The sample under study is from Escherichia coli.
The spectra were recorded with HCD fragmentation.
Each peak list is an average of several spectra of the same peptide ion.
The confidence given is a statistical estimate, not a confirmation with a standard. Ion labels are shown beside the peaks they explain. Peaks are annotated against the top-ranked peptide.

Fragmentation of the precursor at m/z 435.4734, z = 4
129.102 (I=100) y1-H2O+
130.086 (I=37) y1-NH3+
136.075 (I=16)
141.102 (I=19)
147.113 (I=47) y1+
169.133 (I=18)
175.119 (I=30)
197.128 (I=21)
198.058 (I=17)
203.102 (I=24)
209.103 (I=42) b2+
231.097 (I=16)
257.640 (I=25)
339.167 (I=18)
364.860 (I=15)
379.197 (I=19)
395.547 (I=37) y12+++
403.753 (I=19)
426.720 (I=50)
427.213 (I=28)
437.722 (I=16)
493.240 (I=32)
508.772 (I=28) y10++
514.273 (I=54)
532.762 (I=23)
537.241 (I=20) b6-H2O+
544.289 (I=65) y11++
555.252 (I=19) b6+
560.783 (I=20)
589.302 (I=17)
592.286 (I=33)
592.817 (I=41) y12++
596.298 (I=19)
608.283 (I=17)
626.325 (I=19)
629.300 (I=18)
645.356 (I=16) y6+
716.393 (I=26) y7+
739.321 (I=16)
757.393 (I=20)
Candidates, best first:
1) AHGTSTPAGDKAEAQAVK	high
Modified residues: none; Elemental formula: C72H119N23O27; Calculated mass: 1737.8646 Da; Taxon: Escherichia coli